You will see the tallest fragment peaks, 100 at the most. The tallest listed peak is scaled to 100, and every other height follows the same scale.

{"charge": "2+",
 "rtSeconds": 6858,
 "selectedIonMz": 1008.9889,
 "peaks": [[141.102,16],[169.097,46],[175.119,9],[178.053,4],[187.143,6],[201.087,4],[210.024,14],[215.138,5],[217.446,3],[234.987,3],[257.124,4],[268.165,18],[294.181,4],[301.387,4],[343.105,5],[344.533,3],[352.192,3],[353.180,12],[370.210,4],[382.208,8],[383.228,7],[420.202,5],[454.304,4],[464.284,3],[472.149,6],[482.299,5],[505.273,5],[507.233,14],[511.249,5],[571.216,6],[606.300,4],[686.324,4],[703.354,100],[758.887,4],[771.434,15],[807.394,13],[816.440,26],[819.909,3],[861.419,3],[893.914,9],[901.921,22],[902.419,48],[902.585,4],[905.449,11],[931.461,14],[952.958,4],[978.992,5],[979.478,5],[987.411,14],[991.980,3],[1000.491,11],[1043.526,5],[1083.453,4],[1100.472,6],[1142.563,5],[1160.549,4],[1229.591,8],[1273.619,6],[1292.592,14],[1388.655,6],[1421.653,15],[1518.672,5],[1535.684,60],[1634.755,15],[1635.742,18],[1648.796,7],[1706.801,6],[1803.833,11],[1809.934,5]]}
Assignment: LTPAVNEN[-17.0265]YTDIPVSNMR
ID confidence: more likely than not, 70%
Neutral mass: 2015.963 Da
What each peak is: 703.35 (y6), 1535.68 (y13), 169.10 (int. PA), 816.44 (y7), 901.92 (y16 2+), 268.17 (int. PAV), 141.10 (int. PA-CO), 1421.65 (y12), 1634.76 (y14), 1292.59 (y11), 507.23 (y4), 931.46 (y8), 175.12 (y1), 382.21 (int. PAVN), 383.23 (b4), 187.14 (a2), 420.20 (y3), 1518.67 (y13-NH3), 482.30 (b5), 215.14 (b2), 511.25 (int. PAVNE), 606.30 (y5), 294.18 (b3-H2O), 686.32 (y6-NH3), 454.30 (a5), 464.28 (b5-H2O)

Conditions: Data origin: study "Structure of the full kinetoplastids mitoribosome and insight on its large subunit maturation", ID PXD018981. The study's record names Leishmania tarentolae and Trypanosoma cruzi cruzi. enzyme=trypsin. Instrument for these spectra: Q Exactive.